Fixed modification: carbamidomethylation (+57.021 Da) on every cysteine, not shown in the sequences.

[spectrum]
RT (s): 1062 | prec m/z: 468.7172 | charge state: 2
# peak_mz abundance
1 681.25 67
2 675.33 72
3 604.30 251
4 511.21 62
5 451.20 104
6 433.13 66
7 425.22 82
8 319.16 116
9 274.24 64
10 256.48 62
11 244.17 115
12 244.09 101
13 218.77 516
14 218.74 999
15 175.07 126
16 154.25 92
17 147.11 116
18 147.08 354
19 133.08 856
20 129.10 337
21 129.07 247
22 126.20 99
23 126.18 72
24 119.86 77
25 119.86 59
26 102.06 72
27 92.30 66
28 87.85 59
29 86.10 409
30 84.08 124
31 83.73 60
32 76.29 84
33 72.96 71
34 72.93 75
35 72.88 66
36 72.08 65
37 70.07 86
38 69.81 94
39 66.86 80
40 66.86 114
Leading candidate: SSSAGLDGDK
Confidence: 99%
Could also be: none found
Mods: none
Monoisotopic mass: 935.4196 Da
Precursor mass error: +0.3 ppm
Protein match: Probable rRNA-processing protein EBP2 homolog (CG1542, Q9V9Z9)
Location: 268-277
Taxon: Drosophila melanogaster
Neutral mass: 935.420 Da
Labelled peaks: 84.08 is Imm-K-NH3; 86.10 is Imm-L/I; 129.10 is y1-H2O; 147.08 is a2; 147.11 is y1; 175.07 is b2; 244.09 is b3-H2O; 319.16 is y3; 604.30 is y6; 675.33 is y7

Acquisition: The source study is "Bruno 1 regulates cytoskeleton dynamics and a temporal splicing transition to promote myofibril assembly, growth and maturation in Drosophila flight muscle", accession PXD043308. The biological material was derived from Drosophila melanogaster. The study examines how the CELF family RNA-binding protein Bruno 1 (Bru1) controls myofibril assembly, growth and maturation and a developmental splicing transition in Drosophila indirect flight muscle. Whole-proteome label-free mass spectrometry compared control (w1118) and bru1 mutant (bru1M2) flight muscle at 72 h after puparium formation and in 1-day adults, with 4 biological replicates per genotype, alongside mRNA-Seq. Experimental condition: material: flight muscle. Cleaved with trypsin. Note that the data were acquired on Q Exactive HF with HCD fragmentation.